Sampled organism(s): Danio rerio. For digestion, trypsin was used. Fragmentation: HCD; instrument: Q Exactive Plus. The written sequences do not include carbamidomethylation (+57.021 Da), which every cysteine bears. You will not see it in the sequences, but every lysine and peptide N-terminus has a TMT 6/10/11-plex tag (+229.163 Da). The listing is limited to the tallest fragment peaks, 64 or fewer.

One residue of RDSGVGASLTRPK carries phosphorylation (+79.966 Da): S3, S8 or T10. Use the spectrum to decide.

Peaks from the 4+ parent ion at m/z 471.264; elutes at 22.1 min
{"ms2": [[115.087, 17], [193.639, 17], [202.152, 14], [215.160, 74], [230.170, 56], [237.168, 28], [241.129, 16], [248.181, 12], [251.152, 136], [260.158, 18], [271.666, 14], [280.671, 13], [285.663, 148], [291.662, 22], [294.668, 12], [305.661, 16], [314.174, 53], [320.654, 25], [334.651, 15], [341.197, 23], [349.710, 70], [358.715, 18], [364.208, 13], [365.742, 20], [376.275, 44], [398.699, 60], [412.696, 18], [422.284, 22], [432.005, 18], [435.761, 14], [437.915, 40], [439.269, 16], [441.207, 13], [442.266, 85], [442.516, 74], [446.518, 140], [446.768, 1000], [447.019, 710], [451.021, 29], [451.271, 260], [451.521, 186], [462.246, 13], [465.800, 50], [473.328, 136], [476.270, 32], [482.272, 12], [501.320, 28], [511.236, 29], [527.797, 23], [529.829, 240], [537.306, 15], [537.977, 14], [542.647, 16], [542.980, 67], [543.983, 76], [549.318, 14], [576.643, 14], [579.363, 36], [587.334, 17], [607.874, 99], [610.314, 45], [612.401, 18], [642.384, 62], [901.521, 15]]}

So it is S3: RDS(ph)GVGASLTRPK. The ions y6²⁺ at 465.800, y8²⁺ at 529.829 and y10²⁺ at 607.874 fit S3 and not S8. Localization to S3 is in line with y6²⁺ at 465.800, y8²⁺ at 529.829 and y10²⁺ at 607.874; localization to T10 is not.

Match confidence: 0.99
Annotation: 193.639: b1²⁺ | 230.170: cleaved tag | 237.168: y2²⁺ | 251.152: b2²⁺ | 285.663: b3-H3PO4²⁺ | 314.174: b4-H3PO4²⁺ | 334.651: b3²⁺ | 365.742: y4²⁺ | 376.275: y1 | 412.696: b5²⁺ | 422.284: y5²⁺ | 441.207: b6²⁺ | 446.768: parent-H3PO4⁴⁺ | 447.019: parent-H3PO4⁴⁺+i | 465.800: y6²⁺ | 473.328: y2 | 501.320: y7²⁺ | 511.236: b8-H2O²⁺ | 527.797: b9-H3PO4²⁺ | 529.829: y8²⁺ | 579.363: y9²⁺ | 607.874: y10²⁺ | 612.401: y3-NH3 | 642.384: y11-H3PO4²⁺